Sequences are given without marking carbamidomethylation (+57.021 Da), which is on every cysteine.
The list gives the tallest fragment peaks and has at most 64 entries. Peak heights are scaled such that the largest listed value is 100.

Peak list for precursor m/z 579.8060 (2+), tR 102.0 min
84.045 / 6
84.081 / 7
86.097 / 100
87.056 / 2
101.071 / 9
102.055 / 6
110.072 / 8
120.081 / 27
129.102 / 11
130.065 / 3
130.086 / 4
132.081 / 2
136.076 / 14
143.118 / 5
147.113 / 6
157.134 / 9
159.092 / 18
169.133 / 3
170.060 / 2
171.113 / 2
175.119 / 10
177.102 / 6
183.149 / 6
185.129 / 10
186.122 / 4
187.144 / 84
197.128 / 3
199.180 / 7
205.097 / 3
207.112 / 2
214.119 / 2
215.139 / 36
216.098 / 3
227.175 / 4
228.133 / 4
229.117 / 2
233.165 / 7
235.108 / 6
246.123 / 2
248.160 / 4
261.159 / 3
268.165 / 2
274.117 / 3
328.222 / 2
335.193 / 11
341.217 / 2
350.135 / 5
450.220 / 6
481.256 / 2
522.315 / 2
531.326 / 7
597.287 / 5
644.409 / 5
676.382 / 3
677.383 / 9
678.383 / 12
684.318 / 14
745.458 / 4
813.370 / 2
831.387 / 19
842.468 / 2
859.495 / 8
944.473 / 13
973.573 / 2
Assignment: TLIFSFDSTK
Chance of being right: 99%
Alternative assignments: none in contention
PTMs: none
Mass error: +0.5 ppm
Matched intensity: 65%
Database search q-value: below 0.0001
Residues whose order the peaks leave open: T1-L2
Peak assignments:
147.113: y1 +K
248.160: y2 +T
335.193: y3 +S
450.220: y4 +D
597.287: y5 +F
684.318: y6 +S
831.387: y7 +F
944.473: y8 +I
215.139: b2 +TL
328.222: b3 +I
129.102: y1-H2O
130.086: y1-NH3
813.370: y7-H2O
197.128: b2-H2O
187.144: a2
199.180: int LI-CO
207.112: int FS-CO
227.175: int LI
233.165: int IF-CO
235.108: int FS
261.159: int IF
350.135: int SFD
84.081: imm K-NH3
86.097: imm L/I
120.081: imm F
Likely co-fragmented peptide: LAINTIGSLVR [z=2] - y1 175.119, b2 185.129, y5 531.326, y6 644.409, y7 745.458, y8 859.495

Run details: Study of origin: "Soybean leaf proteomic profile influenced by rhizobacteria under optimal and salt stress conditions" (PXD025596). In terms of species, the sample is from Glycine max. Sample conditions: material: leaf; setting: growth chamber, vermiculite; time: 28 days after planting. Proteins were digested with trypsin. Measured on Q Exactive HF.